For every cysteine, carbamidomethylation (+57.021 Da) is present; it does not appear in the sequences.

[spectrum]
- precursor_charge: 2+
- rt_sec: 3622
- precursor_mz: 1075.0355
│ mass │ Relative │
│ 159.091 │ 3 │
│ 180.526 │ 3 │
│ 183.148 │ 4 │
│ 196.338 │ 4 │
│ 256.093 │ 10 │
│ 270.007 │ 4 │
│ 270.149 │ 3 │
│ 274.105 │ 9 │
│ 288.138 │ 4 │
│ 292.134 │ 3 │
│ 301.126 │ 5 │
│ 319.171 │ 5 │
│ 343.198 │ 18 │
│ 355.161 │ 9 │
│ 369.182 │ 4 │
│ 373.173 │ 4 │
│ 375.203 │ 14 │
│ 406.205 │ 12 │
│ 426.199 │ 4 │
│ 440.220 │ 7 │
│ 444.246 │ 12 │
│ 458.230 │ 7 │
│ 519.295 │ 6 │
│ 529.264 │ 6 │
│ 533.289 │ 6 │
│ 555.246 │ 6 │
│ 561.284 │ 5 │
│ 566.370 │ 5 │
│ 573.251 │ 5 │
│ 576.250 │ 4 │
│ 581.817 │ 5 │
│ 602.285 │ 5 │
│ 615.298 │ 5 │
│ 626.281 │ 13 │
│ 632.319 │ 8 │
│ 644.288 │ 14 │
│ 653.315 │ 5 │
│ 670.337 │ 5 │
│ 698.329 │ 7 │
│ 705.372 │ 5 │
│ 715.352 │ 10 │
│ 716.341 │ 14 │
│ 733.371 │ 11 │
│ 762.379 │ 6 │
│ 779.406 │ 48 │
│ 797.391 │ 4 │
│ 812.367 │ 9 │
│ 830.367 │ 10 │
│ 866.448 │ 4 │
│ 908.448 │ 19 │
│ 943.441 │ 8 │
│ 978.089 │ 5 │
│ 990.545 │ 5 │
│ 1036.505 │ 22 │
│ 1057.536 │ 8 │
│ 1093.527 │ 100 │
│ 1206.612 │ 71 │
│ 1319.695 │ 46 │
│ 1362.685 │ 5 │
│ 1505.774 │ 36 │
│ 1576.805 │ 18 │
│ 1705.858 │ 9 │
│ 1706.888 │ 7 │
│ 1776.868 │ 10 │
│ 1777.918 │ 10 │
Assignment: no peptide assigned
Observed mass: 2148.056 Da

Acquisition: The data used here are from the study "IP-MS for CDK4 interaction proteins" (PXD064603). Sample from Homo sapiens. Flag immunoprecipitation-mass spectrometry was used to find proteins that interact with CDK4, seeking deubiquitinases that control CDK4 stability. HEK-293T cells were transfected with Flag-tagged CDK4 or an empty Flag vector and the anti-Flag pull-downs were compared. Sample details: strain: HEK-293T; material: cells; genotype: Flag empty vector; treatment: anti-Flag immunoprecipitation; time: 48 h after transfection; extract: Flag M2-agarose pull-down, SDS-PAGE. The protease used was trypsin. Note that the data were acquired on Orbitrap Fusion Lumos with HCD fragmentation.